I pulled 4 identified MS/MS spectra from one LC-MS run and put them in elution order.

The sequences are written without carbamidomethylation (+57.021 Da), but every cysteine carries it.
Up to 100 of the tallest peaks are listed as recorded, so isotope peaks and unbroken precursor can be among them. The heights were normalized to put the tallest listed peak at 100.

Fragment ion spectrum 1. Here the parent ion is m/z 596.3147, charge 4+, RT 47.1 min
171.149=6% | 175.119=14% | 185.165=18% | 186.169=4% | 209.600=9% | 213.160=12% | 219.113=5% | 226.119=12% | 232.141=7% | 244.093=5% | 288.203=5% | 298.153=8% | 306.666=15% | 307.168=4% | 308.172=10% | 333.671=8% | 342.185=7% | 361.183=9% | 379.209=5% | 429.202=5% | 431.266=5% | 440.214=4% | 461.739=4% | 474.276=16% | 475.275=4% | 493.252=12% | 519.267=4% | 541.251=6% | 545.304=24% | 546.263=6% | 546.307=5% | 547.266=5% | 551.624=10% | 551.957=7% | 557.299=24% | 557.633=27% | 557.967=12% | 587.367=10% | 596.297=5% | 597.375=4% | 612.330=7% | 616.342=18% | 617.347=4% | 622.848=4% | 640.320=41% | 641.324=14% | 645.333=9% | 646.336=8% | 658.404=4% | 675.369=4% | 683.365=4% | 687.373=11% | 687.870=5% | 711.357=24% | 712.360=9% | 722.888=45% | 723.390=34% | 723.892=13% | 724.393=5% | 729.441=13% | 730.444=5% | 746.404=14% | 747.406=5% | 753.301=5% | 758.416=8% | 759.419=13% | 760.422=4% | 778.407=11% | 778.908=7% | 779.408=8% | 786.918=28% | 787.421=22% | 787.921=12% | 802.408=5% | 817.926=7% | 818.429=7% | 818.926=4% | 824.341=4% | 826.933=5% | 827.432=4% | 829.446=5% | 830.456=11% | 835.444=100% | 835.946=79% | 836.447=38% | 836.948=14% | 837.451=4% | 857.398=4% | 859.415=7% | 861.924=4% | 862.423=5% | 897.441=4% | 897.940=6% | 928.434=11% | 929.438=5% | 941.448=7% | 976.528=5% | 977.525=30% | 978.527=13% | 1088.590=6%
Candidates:
1) AVHANFAPQAERPFDAAIWLR as its M+2 isotope (99%)
Annotation:
ion	m/z
y14(2+)	835.444
y14(2+) isotope	835.946
y12(2+)	722.888
b6	640.320
y14(2+) 2nd isotope	836.447
y12(2+) isotope	723.390
y13(2+)	786.918
y14(3+) isotope	557.633
b7	711.357
y14(3+)	557.299
y13(2+) isotope	787.421
y1	175.119
b6 isotope	641.324
y14(2+) 3rd isotope	836.948
y6	729.441
y12(2+) 2nd isotope	723.892
y14(3+) 2nd isotope	557.967
b5	493.252
internal PQ	226.119
y13(2+) 2nd isotope	787.921
y11(2+)	687.373
y13-NH3(2+)	778.407
b3	308.172
y4	587.367
b7 isotope	712.360
y13-NH3(2+) 2nd isotope	779.408
y13-NH3(2+) isotope	778.908
a6	612.330
b17(2+) isotope	897.940
y9	1088.590
y6 isotope	730.444
internal FA	219.113
y2	288.203
b4	379.209
y11(2+) isotope	687.870
y12(2+) 3rd isotope	724.393
y14-NH3(2+)	826.933
b16(2+) isotope	862.423
b17(2+)	897.441
a7	683.365
b16(2+)	861.924
y5	658.404
y14-NH3(2+) isotope	827.432
y10(2+)	622.848

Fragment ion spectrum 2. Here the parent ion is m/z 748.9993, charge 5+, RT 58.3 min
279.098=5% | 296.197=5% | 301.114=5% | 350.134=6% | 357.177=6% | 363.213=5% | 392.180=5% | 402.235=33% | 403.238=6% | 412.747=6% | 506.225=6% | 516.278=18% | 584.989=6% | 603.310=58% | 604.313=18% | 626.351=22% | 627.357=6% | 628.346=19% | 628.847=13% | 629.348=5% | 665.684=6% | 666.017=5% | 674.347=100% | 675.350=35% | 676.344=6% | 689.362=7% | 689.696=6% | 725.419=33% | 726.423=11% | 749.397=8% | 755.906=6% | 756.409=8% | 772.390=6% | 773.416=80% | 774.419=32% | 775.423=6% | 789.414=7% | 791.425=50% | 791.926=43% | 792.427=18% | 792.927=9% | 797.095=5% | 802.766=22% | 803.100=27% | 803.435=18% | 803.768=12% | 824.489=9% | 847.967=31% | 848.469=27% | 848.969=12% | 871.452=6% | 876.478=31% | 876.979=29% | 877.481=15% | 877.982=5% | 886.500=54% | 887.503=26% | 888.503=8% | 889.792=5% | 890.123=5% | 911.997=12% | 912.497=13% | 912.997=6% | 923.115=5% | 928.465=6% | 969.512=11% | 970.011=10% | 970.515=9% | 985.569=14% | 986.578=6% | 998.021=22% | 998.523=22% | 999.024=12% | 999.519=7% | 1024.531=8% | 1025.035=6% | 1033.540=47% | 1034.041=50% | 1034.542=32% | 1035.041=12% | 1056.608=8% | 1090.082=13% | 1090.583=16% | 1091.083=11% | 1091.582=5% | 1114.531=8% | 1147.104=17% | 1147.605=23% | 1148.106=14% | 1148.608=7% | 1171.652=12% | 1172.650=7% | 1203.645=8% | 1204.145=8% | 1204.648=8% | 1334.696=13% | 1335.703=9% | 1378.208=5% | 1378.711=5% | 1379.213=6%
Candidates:
1) SDKPVVVVGSMRPGTALGADGALNLYDAVLVASNPASK as its M+1 isotope (99%)
Annotation:
ion	m/z
y7	674.347
y8	773.416
y6	603.310
y9	886.500
b16(2+)	791.425
b22(2+) isotope	1034.041
b22(2+)	1033.540
b16(2+) isotope	791.926
y7 isotope	675.350
y4	402.235
b7	725.419
y8 isotope	774.419
b22(2+) 2nd isotope	1034.542
b18(2+)	876.478
b17(2+)	847.967
b18(2+) isotope	876.979
b17(2+) isotope	848.469
b25(3+) isotope	803.100
y9 isotope	887.503
b24(2+) isotope	1147.605
b21(2+) isotope	998.523
b6	626.351
b21(2+)	998.021
b25(3+)	802.766
b12(2+)	628.346
b16(2+) 2nd isotope	792.427
y6 isotope	604.313
y5	516.278
b25(3+) 2nd isotope	803.435
b24(2+)	1147.104
b23(2+) isotope	1090.583
b18(2+) 2nd isotope	877.481
b24(2+) 2nd isotope	1148.106
y10	985.569
b23(2+)	1090.082
b12(2+) isotope	628.847
b19(2+) isotope	912.497
y13	1334.696
b21(2+) 2nd isotope	999.024
b22(2+) 3rd isotope	1035.041
b17(2+) 2nd isotope	848.969
b19(2+)	911.997
b25(3+) 3rd isotope	803.768
b7 isotope	726.423
b20(2+)	969.512
b23(2+) 2nd isotope	1091.083
b20(2+) isotope	970.011
b20(2+) 2nd isotope	970.515
y13 isotope	1335.703
b16(2+) 3rd isotope	792.927
b8	824.489
y9 2nd isotope	888.503
b25(2+)	1203.645
b25(2+) isotope	1204.145
b25(2+) 2nd isotope	1204.648
b15(2+) isotope	756.409
y11	1056.608
b22-H2O(2+)	1024.531
b22(3+)	689.362
b24(2+) 3rd isotope	1148.608
b21(2+) 3rd isotope	999.519
y4 isotope	403.238
b15(2+)	755.906
internal LGAD	357.177
y10 isotope	986.578
b6 isotope	627.357
y8 2nd isotope	775.423
b28(2+) 2nd isotope	1379.213
b19(2+) 2nd isotope	912.997
b8(2+)	412.747
b21(3+)	665.684
b22-H2O(2+) isotope	1025.035
internal NLYD	506.225
b22(3+) isotope	689.696
internal YDA	350.134
b21(3+) isotope	666.017
b28(2+) isotope	1378.711
internal PVV	296.197
b23(2+) 3rd isotope	1091.582
internal GADG	301.114
b18(2+) 3rd isotope	877.982
internal YD	279.098
b28(2+)	1378.208
internal LYD	392.180
b12(2+) 2nd isotope	629.348
b7(2+)	363.213

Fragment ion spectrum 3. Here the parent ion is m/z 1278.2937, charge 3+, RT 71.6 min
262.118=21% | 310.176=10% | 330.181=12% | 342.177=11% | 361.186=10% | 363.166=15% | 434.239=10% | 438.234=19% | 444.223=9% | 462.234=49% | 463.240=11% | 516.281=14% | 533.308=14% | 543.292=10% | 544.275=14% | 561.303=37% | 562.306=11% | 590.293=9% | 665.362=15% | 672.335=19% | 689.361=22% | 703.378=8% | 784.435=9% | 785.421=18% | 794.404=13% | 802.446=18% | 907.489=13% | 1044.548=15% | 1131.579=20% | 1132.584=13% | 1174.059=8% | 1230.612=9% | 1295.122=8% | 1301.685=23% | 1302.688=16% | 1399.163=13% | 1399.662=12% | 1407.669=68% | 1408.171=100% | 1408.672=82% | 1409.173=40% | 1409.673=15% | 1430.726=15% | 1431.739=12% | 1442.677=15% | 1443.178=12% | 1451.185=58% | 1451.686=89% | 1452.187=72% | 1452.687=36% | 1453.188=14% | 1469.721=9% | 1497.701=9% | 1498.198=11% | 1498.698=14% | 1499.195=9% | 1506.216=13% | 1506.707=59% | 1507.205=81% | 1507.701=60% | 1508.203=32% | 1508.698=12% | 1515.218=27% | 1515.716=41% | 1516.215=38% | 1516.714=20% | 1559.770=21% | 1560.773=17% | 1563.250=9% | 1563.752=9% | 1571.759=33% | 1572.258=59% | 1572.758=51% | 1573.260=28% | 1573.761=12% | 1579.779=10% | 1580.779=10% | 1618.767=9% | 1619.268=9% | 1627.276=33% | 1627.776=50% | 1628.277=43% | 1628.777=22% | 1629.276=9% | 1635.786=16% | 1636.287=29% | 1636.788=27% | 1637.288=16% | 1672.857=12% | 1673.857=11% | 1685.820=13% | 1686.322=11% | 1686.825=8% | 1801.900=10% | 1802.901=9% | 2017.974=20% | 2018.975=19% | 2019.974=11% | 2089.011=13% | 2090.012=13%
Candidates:
1) VTFNVQIQSPEELEQASEEIEEGLSHLENIQYK as its M+2 isotope (99%)
Annotation:
ion	m/z
y24(2+) isotope	1408.171
y25(2+) isotope	1451.686
y24(2+) 2nd isotope	1408.672
y26-NH3(2+) isotope	1507.205
y25(2+) 2nd isotope	1452.187
y24(2+)	1407.669
y26-NH3(2+) 2nd isotope	1507.701
y26-NH3(2+)	1506.707
y27(2+) isotope	1572.258
y25(2+)	1451.185
y27(2+) 2nd isotope	1572.758
y28-NH3(2+) isotope	1627.776
b4	462.234
y28-NH3(2+) 2nd isotope	1628.277
y26(2+) isotope	1515.716
y24(2+) 3rd isotope	1409.173
y26(2+) 2nd isotope	1516.215
b5	561.303
y25(2+) 3rd isotope	1452.687
y28-NH3(2+)	1627.276
y27(2+)	1571.759
y26-NH3(2+) 3rd isotope	1508.203
y28(2+) isotope	1636.287
y27(2+) 3rd isotope	1573.260
y26(2+)	1515.218
y28(2+) 2nd isotope	1636.788
y11	1301.685
y28-NH3(2+) 3rd isotope	1628.777
b6	689.361
y13	1559.770
internal FN	262.118
y26(2+) 3rd isotope	1516.714
y9	1131.579
y17	2017.974
b6-NH3	672.335
y3	438.234
y17 isotope	2018.975
b7-NH3	785.421
b7	802.446
y13 isotope	1560.773
y28(2+)	1635.786
y11 isotope	1302.688
y28(2+) 3rd isotope	1637.288
y12	1430.726
internal TFN	363.166
y5	665.362
y25-NH3(2+)	1442.677
y8	1044.548
b5-NH3	544.275
y4-H2O	533.308
y18	2089.011
y7	907.489
y18 isotope	2090.012
y26-H2O(2+)	1506.216
y6	794.404
y9 isotope	1132.584
y14	1672.857
b3-H2O	330.181
y12 isotope	1431.739
y25-NH3(2+) isotope	1443.178
y14 isotope	1673.857
b4 isotope	463.240
internal NVQ	342.177
y17 2nd isotope	2019.974
b5 isotope	562.306
internal FNV	361.186
a4	434.239
y2	310.176
y15	1801.900
b5-H2O	543.292
b4-H2O	444.223
y15 isotope	1802.901
b7-H2O	784.435

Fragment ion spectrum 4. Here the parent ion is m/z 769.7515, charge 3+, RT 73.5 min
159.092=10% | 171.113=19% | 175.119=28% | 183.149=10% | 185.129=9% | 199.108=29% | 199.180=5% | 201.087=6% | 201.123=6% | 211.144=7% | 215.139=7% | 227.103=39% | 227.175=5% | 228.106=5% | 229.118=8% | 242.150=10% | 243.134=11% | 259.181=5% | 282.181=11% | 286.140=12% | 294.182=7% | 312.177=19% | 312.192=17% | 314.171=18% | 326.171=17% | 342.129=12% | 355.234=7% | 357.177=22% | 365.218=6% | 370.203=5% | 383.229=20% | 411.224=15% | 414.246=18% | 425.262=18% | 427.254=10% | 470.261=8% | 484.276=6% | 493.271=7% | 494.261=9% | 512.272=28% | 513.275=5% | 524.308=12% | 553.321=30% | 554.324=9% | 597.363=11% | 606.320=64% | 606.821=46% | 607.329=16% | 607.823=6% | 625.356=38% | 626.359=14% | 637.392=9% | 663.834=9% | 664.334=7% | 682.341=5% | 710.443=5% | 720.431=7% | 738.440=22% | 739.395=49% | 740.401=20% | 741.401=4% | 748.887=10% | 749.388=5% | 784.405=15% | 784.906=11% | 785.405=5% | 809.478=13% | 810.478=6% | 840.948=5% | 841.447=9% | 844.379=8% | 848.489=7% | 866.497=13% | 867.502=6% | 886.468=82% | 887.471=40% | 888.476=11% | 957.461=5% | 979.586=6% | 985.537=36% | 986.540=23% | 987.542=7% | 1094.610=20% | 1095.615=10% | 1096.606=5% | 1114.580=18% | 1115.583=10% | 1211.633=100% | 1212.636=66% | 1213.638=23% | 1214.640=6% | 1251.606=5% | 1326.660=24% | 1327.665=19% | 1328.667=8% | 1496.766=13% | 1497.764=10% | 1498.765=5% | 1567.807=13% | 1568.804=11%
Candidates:
1) TPLAELIAGLDPEVFWQIHR as its M+2 isotope (98%)
Annotation:
ion	m/z
y9	1211.633
y6	886.468
y9 isotope	1212.636
y9(2+)	606.320
y5	739.395
y9(2+) isotope	606.821
y6 isotope	887.471
internal PE	227.103
b6	625.356
y7	985.537
y4	553.321
b2	199.108
y1	175.119
b5	512.272
y10	1326.660
y7 isotope	986.540
y9 2nd isotope	1213.638
b7	738.440
internal AGLD	357.177
y5 isotope	740.401
b4	383.229
b11	1094.610
a2	171.113
y10 isotope	1327.665
y2	312.177
y3	425.262
y8	1114.580
internal LAE	314.171
internal LDP	326.171
b3	312.192
internal PLAE	411.224
y13(2+)	784.405
b6 isotope	626.359
y12	1496.766
b8	809.478
b9	866.497
y13	1567.807
internal PLAEL	524.308
internal GLD	286.140
internal DPE	342.129
y13 isotope	1568.804
a6	597.363
internal PLA	282.181
y6 2nd isotope	888.476
y13(2+) isotope	784.906
internal EL	243.134
y12 isotope	1497.764
y12(2+)	748.887
y8 isotope	1115.583
internal PL-CO	183.149
internal QI	242.150
b11 isotope	1095.615
imm. W	159.092
internal LAEL	427.254
y4 isotope	554.324
internal PLAELI	637.392
b5-H2O	494.261
y14(2+) isotope	841.447
internal LA	185.129
y10(2+)	663.834
y10 2nd isotope	1328.667
internal LD	229.118
b7-H2O	720.431
y10(2+) isotope	664.334
b9-H2O	848.489
internal EL-CO	215.139
internal PL	211.144
y7(2+)	493.271
y7 2nd isotope	987.542
a4	355.234
b3-H2O	294.182
y9 3rd isotope	1214.640
a5	484.276
b10	979.586
internal AE	201.087
b8 isotope	810.478
b4-H2O	365.218
b9 isotope	867.502
internal LD-CO	201.123
y5(2+)	370.203
a7	710.443
y12(2+) isotope	749.388
internal PE isotope	228.106
y14(2+)	840.948
b5 isotope	513.275
internal LI	227.175
y12 2nd isotope	1498.765
internal LI-CO	199.180
y13(2+) 2nd isotope	785.405
y5 2nd isotope	741.401

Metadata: Sample origin: Cupriavidus necator H16. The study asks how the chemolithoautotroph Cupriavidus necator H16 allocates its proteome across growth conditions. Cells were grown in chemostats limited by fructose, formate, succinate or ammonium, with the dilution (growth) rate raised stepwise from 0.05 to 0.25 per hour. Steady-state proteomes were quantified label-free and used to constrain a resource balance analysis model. Proteins were subjected to digestion with trypsin. The measurements used Q Exactive HF as the mass spectrometer and HCD for fragmentation.